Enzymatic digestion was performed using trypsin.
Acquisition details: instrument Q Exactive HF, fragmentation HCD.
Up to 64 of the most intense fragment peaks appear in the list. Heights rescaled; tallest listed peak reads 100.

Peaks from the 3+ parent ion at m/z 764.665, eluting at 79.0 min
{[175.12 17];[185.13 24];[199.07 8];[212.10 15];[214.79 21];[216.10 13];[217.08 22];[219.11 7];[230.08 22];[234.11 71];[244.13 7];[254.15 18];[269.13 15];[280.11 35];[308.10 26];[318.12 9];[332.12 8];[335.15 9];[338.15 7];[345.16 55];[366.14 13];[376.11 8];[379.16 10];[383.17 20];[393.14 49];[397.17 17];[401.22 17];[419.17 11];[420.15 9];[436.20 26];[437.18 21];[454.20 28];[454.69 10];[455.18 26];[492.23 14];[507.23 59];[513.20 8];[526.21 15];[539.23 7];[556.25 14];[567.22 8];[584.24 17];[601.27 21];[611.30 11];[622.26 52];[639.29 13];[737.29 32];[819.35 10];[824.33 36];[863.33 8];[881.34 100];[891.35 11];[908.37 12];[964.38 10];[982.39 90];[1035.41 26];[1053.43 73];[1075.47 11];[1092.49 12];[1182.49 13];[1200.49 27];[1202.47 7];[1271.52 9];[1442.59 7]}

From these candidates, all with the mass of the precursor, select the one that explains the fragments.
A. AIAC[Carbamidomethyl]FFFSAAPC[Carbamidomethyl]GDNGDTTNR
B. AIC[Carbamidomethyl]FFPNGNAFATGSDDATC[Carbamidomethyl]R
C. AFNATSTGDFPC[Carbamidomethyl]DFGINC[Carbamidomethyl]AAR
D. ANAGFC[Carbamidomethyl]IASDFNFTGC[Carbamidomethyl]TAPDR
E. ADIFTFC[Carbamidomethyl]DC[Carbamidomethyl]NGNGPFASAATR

B

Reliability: near certain
Fragment assignments: y1 (175.12), b2 (185.13), PN internal (212.10), AF internal (219.11), PNG internal (269.13), C[Carbamidomethyl]F-CO internal (280.11), C[Carbamidomethyl]F internal (308.10), y2-NH3 (318.12), y2 (335.15), b3 (345.16), PNGN internal (383.17), y3-NH3 (419.17), y3 (436.20), PNGNA internal (454.20), C[Carbamidomethyl]FF internal (455.18), b4 (492.23), y4 (507.23), PNGNAF internal (601.27), a5 (611.30), y5 (622.26), b5 (639.29), y6 (737.29), y7 (824.33), y8-H2O (863.33), y8 (881.34), y9-H2O (964.38), y9 (982.39), y10-H2O (1035.41), y10 (1053.43), b10-NH3 (1075.47), b10 (1092.49), y11-H2O (1182.49), y11 (1200.49), y12 (1271.52), y14 (1442.59)